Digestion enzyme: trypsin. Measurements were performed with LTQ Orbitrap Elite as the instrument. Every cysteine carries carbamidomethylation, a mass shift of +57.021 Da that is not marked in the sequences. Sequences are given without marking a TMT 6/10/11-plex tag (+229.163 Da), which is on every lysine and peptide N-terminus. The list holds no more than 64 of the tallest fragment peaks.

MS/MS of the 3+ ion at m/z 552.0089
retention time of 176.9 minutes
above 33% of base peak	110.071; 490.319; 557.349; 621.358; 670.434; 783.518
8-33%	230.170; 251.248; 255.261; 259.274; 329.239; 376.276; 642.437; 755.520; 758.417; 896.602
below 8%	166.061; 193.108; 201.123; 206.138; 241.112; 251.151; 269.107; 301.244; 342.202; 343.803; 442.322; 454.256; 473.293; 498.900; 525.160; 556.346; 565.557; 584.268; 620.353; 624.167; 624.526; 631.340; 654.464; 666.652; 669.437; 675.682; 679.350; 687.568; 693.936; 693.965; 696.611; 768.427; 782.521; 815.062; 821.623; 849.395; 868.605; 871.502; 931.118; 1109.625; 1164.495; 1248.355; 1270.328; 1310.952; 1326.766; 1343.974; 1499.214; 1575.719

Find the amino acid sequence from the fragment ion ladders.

Since the precursor at m/z 552.0089 has charge 3+, its neutral mass is 1653.005 Da.

y series, C-terminal residue first, counted from water plus a proton (19.018):
y1 376.276: +357.258 = K(+229.16)
y2 490.319: +114.043 = N
y3 621.358: +131.039 = M
y4 758.417: +137.059 = H
y5 871.502: +113.085 = L/I
Subtracting the last y ion from MH+: 782.51 = an unassigned stretch

b series, read from the N-terminus, starting from a proton (1.007):
b1 329.239: +328.232 = V with the terminal +229.16
b2 442.322: +113.083 = L/I
b3 557.349: +115.027 = D
b4 670.434: +113.085 = L/I
b5 783.518: +113.084 = L/I
b6 896.602: +113.084 = L/I

The peptide VIDLLLHMNK is the match, with a theoretical mass of 1653.005 Da. Caveat: nothing in these steps tells L from I.

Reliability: confident
Peaks accounted for:
b3+ 557.349
b4+ 670.434
b5+ 783.518
y3+ 621.358
H immonium 110.071
y2+ 490.319
b6+ 896.602
whole tag 230.170
y4+ 758.417
b1+ 329.239
y1+ 376.276
a5+ 755.520
a4+ 642.437
b2+ 442.322
a1+ 301.244
y5+ 871.502
y2-NH3+ 473.293
int LH 251.151
int IDL 342.202
int HM 269.107
a6+ 868.605
int HM-CO 241.112